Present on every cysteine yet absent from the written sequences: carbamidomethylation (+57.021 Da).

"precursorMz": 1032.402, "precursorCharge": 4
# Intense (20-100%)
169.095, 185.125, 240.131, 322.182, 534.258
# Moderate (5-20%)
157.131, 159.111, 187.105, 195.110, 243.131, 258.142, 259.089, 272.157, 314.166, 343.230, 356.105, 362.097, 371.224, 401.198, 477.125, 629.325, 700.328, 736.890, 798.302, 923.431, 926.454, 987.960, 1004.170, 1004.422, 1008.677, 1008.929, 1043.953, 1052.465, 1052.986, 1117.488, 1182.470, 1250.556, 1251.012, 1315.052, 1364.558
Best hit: none found

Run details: The sample is from Homo sapiens. Mass spectrometer: Orbitrap Fusion.